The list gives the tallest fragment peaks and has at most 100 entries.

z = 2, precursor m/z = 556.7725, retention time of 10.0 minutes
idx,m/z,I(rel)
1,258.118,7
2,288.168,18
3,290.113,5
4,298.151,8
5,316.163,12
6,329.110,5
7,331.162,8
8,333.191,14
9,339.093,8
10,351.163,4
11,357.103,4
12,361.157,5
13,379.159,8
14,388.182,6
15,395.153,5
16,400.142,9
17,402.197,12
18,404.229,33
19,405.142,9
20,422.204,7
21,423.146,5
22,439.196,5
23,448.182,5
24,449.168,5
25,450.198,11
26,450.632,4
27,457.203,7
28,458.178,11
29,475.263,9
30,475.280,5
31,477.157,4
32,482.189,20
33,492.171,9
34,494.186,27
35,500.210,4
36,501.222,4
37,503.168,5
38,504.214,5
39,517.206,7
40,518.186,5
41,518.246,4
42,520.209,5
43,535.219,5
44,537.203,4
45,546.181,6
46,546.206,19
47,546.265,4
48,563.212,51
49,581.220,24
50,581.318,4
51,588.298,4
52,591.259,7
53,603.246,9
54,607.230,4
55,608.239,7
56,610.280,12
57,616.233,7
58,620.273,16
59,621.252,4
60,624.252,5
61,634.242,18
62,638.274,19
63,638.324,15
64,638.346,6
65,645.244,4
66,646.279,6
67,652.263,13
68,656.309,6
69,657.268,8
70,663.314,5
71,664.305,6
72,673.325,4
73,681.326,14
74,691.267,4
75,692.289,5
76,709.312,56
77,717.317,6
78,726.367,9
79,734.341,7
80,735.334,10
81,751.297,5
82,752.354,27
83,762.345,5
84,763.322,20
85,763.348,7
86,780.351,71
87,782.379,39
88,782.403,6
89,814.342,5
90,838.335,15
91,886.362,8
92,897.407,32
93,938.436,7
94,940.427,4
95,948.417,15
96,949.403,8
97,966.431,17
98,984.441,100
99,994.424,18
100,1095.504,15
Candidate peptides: {"KSDGSYAAWK": "99%"}
Modified residues: none | Share of listed intensity explained: 48% | Bonds covered: 9 of 9 | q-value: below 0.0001 | Neutral mass: 1111.530 Da
Explained peaks: {"316.163": "y2-NH3", "331.162": "b3", "333.191": "y2", "379.159": "GSYA internal", "388.182": "b4", "404.229": "y3", "457.203": "b5-H2O", "475.263": "y4", "610.280": "a6", "620.273": "b6-H2O", "621.252": "b6-NH3", "638.274": "b6", "638.324": "y5", "692.289": "b7-NH3", "709.312": "b7", "752.354": "a8", "762.345": "b8-H2O", "763.322": "b8-NH3", "780.351": "b8", "782.379": "y7", "897.407": "y8", "938.436": "a9", "948.417": "b9-H2O", "949.403": "b9-NH3", "966.431": "b9", "984.441": "y9"}

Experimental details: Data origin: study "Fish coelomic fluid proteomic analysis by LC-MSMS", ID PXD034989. Proteins were cut into peptides with trypsin. The mass spectrometer was timsTOF Pro.